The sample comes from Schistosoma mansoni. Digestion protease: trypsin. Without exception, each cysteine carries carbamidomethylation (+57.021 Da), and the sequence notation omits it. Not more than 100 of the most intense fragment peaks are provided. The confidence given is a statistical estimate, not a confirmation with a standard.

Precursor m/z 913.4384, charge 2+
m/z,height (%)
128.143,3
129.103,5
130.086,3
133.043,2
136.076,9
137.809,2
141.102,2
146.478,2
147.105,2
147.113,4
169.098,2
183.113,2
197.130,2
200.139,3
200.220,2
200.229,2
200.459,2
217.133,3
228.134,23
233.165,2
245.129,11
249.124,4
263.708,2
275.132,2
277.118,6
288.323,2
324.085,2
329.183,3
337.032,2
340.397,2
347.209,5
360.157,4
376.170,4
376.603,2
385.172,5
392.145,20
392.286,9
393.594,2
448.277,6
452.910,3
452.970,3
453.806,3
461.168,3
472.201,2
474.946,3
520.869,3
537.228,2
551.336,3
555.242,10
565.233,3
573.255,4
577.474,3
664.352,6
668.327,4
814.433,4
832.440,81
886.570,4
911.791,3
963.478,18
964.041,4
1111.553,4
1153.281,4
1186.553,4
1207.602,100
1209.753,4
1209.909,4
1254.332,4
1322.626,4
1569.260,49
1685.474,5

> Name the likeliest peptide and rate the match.
GGLFEDPFMPATDSTIK (99%)

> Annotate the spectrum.
y1-H2O = 129.10, y1-NH3 = 130.09, internal PA-CO = 141.10, y1 = 147.11, internal PA = 169.10, a3 = 200.14, internal PF-CO = 217.13, b3 = 228.13, internal PF = 245.13, internal FE-CO = 249.12, internal FE = 277.12, internal DPF = 360.16, internal PFM = 376.17, internal PATD = 385.17, internal FED = 392.15, y4 = 448.28, internal PATDS = 472.20, internal PATDST = 573.26, y6 = 664.35, y8-H2O = 814.43, y8 = 832.44, y9 = 963.48, y11 = 1207.60, y12 = 1322.63

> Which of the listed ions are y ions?
y1, y4, y6, y8, y9, y11 and y12.

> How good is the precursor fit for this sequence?
The theoretical value, m/z 913.4375, yields a relative error of +1.0 ppm.

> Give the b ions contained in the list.
b3.